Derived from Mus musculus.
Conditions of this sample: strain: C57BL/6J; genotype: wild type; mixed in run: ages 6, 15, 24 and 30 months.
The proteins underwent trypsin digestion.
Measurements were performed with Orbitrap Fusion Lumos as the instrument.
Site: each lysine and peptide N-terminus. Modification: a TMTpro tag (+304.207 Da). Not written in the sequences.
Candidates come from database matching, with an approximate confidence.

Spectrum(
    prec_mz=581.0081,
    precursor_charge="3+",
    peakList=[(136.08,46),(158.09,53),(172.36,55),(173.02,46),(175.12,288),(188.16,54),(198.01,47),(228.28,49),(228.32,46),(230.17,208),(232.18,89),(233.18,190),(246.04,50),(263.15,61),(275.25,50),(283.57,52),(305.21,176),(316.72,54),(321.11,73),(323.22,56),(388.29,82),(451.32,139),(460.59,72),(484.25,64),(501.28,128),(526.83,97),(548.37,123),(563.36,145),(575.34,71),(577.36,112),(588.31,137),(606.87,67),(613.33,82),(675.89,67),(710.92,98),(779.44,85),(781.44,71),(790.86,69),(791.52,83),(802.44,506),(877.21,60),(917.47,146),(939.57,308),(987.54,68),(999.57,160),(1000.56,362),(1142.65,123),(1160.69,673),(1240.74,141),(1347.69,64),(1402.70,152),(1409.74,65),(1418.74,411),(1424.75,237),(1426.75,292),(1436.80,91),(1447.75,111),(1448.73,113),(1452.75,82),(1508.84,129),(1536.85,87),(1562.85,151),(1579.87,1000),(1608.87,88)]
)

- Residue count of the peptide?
  10 residues in total.

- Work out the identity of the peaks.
  y1+: 175.12
y4+: 501.28
y5+: 588.31
y7+: 802.44
y8+: 917.47
b3+: 939.57
b4++: 526.83
b5++: 577.36
b6+: 1240.74
y1-NH3+: 158.09
y4-NH3+: 484.25
b8-H2O++: 710.92
tag ion: 305.21

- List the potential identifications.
  SKDLTSPTQR (99%)

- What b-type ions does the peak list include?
  b3, b4, b5 and b6.

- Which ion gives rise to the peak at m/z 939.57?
  Identity of m/z 939.57: b3+ - the first 3 residues (SKD), charge 1+.

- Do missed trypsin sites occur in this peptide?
  missed=1; after K2.